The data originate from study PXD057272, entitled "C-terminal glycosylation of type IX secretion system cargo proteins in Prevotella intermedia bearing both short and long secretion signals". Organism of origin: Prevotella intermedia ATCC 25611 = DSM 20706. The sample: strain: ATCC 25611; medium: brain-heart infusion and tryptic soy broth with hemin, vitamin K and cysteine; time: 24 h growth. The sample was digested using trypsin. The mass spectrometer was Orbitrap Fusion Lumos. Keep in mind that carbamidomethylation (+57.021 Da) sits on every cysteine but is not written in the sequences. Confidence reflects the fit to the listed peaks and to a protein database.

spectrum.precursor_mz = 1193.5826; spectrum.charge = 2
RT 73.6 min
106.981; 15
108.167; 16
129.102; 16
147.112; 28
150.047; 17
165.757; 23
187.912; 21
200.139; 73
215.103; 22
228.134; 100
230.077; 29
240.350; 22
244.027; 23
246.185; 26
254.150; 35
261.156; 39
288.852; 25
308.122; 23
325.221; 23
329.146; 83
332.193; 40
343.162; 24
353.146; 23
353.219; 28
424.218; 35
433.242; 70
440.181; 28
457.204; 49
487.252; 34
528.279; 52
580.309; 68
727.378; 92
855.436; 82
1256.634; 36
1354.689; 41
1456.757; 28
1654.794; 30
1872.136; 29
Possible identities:
#1 NINDVLDM[Oxidation]TVSEAIQFFTANK 99%
Modifications: oxidation on M8 | Monoisotopic mass: 2385.1522 Da | Precursor mass error: -0.7 ppm | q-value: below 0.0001 | Residues the ladder does not order: N1-I2, N3-D4, V5-T9, V10-I14
Fragment ions:
- y1-H2O, 129.102
- y1, 147.112
- a2, 200.139
- int DV, 215.103
- b2, 228.134
- int ND, 230.077
- y2, 261.156
- int NDV, 329.146
- y3, 332.193
- int IND, 343.162
- y4, 433.242
- b4-NH3, 440.181
- b4, 457.204
- y5, 580.309
- y6, 727.378
- y7, 855.436
- y12, 1354.689